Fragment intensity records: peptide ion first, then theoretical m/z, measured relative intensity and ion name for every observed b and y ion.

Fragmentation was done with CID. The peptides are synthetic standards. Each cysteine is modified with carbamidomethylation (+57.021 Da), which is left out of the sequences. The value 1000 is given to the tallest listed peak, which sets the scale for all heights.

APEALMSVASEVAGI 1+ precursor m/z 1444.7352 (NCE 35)
(488.271,20) [y5]  (613.301,120) [b6]  (745.409,30) [y8]  (799.402,110) [b8]  (832.441,100) [y9]  (870.439,260) [b9]  (957.471,100) [b10]  (1086.514,320) [b11]  (1185.582,960) [b12]  (1256.619,1000) [b13]
(1313.641,340) [b14]

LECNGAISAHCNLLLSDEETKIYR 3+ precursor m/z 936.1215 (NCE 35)
(338.182,40) [y2]  (403.165,50) [b3]  (451.266,50) [y3]  (469.751,50) [y7(2+)]  (517.208,10) [b4]  (527.243,30) [b10(2+)]  (570.780,70) [y9(2+)]  (574.229,40) [b5]  (579.361,40) [y4]  (607.258,30) [b11(2+)]
(627.322,110) [y10(2+)]  (645.266,50) [b6]  (664.280,40) [b12(2+)]  (680.409,110) [y5]  (683.864,60) [y11(2+)]  (720.822,90) [b13(2+)]  (740.406,70) [y12(2+)]  (758.350,110) [b7]  (777.364,50) [b14(2+)]  (797.428,50) [y13(2+)]
(809.452,120) [y6]  (833.906,50) [b15(2+)]  (845.382,80) [b8]  (877.443,180) [y14(2+)]  (916.419,100) [b9]  (945.973,90) [y15(2+)]  (981.491,170) [y16(2+)]  (999.456,30) [b18(2+)]  (1025.007,1000) [y17(2+)]  (1053.521,130) [y8]
(1081.549,530) [y18(2+)]  (1114.502,40) [b20(2+)]  (1117.068,100) [y19(2+)]  (1140.553,330) [y9]  (1145.578,400) [y20(2+)]  (1178.549,50) [b21(2+)]  (1202.600,300) [y21(2+)]  (1213.509,70) [b11]  (1235.091,50) [b22(2+)]  (1253.637,180) [y10]
(1282.615,390) [y22(2+)]  (1316.623,50) [b23(2+)]  (1327.552,30) [b12]  (1347.136,10) [y23(2+)]  (1366.721,70) [y11]  (1440.636,40) [b13]  (1479.805,20) [y12]  (1553.720,40) [b14]  (1593.848,20) [y13]  (1666.804,20) [b15]
(1753.836,10) [b16]

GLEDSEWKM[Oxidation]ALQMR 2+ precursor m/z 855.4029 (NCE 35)
(306.159,30) [y2]  (415.182,20) [b4]  (434.218,70) [y3]  (502.214,30) [b5]  (540.278,40) [y8(2+)]  (547.302,70) [y4]  (582.255,10) [b10(2+)]  (604.799,10) [y9(2+)]  (618.339,120) [y5]  (631.257,30) [b6]
(638.798,20) [b11(2+)]  (648.315,130) [y10(2+)]  (702.827,40) [b12(2+)]  (705.829,50) [y11(2+)]  (765.375,160) [y6]  (768.347,70) [b13(2+)]  (770.350,60) [y12(2+)]  (817.336,260) [b7]  (826.892,1000) [y13(2+)]  (893.470,80) [y7]
(945.431,20) [b8]  (1079.549,100) [y8]  (1092.467,40) [b9]  (1163.504,30) [b10]  (1208.591,30) [y9]  (1276.588,50) [b11]  (1295.624,30) [y10]  (1404.646,20) [b12]  (1410.650,20) [y11]  (1535.687,20) [b13]

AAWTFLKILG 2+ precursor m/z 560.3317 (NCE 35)
(189.123,60) [y2]  (302.207,30) [y3]  (329.161,30) [b3]  (409.732,20) [b7(2+)]  (430.208,130) [b4]  (466.274,150) [b8(2+)]  (489.295,180) [y8(2+)]  (522.816,1000) [b9(2+)]  (543.386,130) [y5]  (577.277,40) [b5]
(690.361,210) [b6]  (791.503,90) [y7]  (818.456,70) [b7]  (931.540,520) [b8]  (977.582,20) [y8]

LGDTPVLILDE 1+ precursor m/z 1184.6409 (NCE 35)
(387.187,20) [b4]  (484.240,10) [b5]  (583.309,70) [b6]  (602.340,30) [y5]  (696.393,320) [b7]  (798.461,200) [y7]  (809.477,770) [b8]  (899.508,80) [y8]  (922.561,570) [b9]  (1037.588,1000) [b10]

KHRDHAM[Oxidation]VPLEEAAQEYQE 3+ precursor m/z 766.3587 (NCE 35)
(276.119,50) [y2]  (373.196,10) [b6(2+)]  (422.262,50) [b3]  (439.182,50) [y3]  (446.714,30) [b7(2+)]  (496.248,170) [b8(2+)]  (537.289,40) [b4]  (568.225,30) [y4]  (601.317,80) [b10(2+)]  (665.838,90) [b11(2+)]
(674.348,270) [b5]  (696.284,80) [y5]  (730.359,170) [b12(2+)]  (745.385,130) [b6]  (801.396,290) [b14(2+)]  (838.358,20) [y7]  (865.426,470) [b15(2+)]  (880.893,10) [y15(2+)]  (929.947,970) [b16(2+)]  (938.407,20) [y16(2+)]
(967.400,30) [y8]  (991.489,10) [b8]  (1011.479,1000) [b17(2+)]  (1016.457,20) [y17(2+)]  (1075.508,410) [b18(2+)]  (1084.987,50) [y18(2+)]  (1096.443,20) [y9]  (1306.580,60) [y11]

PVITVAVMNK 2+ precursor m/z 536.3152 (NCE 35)
(197.128,300) [b2]  (261.156,70) [y2]  (310.213,120) [b3]  (392.196,130) [y3]  (411.260,80) [b4]  (491.265,130) [y4]  (510.329,130) [b5]  (562.302,330) [y5]  (581.366,70) [b6]  (661.370,200) [y6]
(680.434,60) [b7]  (762.418,470) [y7]  (811.475,90) [b8]  (875.502,1000) [y8]  (925.518,30) [b9]  (974.570,60) [y9]

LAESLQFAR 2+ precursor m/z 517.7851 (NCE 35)
(175.119,90) [y1]  (185.128,280) [b2]  (246.156,180) [y2]  (261.145,80) [y4(2+)]  (314.171,160) [b3]  (317.687,70) [y5(2+)]  (361.203,20) [y6(2+)]  (393.224,510) [y3]  (401.203,240) [b4]  (425.725,480) [y7(2+)]
(461.243,770) [y8(2+)]  (521.283,20) [y4]  (634.367,270) [y5]  (642.346,190) [b6]  (721.399,610) [y6]  (789.414,120) [b7]  (850.442,1000) [y7]  (860.451,80) [b8]  (921.479,190) [y8]